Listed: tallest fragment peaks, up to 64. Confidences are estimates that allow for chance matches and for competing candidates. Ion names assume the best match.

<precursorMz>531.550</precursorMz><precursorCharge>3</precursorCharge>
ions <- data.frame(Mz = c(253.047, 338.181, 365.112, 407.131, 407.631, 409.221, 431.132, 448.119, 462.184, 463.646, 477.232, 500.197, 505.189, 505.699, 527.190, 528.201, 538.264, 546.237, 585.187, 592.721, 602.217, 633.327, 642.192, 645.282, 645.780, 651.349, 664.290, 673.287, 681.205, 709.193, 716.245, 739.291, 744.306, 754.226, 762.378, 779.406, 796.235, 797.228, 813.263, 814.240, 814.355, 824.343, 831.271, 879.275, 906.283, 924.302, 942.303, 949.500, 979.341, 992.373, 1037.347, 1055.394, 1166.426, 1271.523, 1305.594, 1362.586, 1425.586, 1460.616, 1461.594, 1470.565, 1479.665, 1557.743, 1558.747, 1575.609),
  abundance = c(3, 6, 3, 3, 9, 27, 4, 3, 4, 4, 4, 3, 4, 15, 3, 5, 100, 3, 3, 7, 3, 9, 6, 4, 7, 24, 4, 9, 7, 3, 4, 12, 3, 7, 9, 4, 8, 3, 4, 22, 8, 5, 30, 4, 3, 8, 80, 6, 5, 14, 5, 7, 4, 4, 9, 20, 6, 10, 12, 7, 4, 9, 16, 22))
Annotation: 338.181 y2, 409.221 y3, 538.264 y4, 651.349 y5, 779.406 y6, 1362.586 y12, 448.119 b4, 642.192 b6, 814.240 b8, 407.631 b8 2+, 942.303 b9, 1055.394 b10, 528.201 b10 2+, 592.721 b11 2+, 633.327 y5-H2O, 762.378 y6-NH3, 673.287 y12-NH3 2+, 681.205 b7-H2O, 796.235 b8-H2O, 797.228 b8-NH3, 924.302 b9-H2O, 1166.426 b11-H2O
Proposed sequence: DN(deam)GC(cam)HGGDQLEAYR - highly likely, 95%
Mods: deamidation on N2 and carbamidomethylation on C4
Chemical formula: C63H93N21O26S
Intensity explained: 57%
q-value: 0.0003
Order not fixed by the main ion series: D1-N2, G3-C4, H5-G6, G7-D8, Y13-R14

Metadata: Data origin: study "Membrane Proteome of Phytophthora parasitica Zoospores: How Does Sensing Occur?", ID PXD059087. Taxon: Phytophthora nicotianae. Proteins were subjected to digestion with trypsin. Data acquired on timsTOF Pro.